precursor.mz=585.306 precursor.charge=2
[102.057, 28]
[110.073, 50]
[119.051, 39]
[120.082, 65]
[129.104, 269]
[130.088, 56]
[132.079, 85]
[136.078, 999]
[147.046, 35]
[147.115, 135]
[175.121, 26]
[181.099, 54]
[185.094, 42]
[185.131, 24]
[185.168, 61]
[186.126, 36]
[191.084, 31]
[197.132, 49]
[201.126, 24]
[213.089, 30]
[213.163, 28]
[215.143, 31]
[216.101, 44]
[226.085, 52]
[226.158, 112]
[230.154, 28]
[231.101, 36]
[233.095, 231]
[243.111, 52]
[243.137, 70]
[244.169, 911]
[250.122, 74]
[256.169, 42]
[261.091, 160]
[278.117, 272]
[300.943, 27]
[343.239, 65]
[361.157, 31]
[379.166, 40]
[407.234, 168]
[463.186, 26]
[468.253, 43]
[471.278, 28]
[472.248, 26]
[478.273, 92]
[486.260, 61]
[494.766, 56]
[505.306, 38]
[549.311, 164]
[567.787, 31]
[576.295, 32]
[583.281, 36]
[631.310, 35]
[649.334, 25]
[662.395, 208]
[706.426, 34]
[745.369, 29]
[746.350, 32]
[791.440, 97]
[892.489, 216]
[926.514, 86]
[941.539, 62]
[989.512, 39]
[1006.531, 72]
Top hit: YNTELAAYPK
Posterior probability: 99%
Also possible: none in contention
Modifications: none
Chemical formula: C54H80N12O17
Monoisotopic mass: 1168.5764 Da
Share of listed intensity explained: 74%
Backbone bonds with an ion: 9 of 9
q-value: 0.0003
Neutral mass: 1168.597 Da
Matched peaks:
102.057,immonium E
129.104,y1-18
130.088,y1-17
136.078,immonium Y
147.115,y1
185.131,internal LA
213.089,internal TE-18
215.143,internal EL-28
216.101,internal NT
226.158,y2-18
231.101,internal TE
243.137,internal EL
244.169,y2
250.122,a2
256.169,internal LAA
261.091,b2-17
278.117,b2
361.157,b3-18
379.166,b3
407.234,y3
478.273,y4
494.766,y9-18^2+
549.311,y5
576.295,p-18^2+
662.395,y6
745.369,b7-18
746.350,b7-17
791.440,y7
892.489,y8
989.512,y9-17
1006.531,y9

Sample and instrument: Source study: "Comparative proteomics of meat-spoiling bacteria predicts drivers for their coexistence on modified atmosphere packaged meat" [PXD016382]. The sample: material: bacterial cells; medium: meat simulation medium; time: exponential growth phase. Digestion: trypsin. Peptides were fragmented with HCD and the spectra were recorded on Q Exactive HF-X.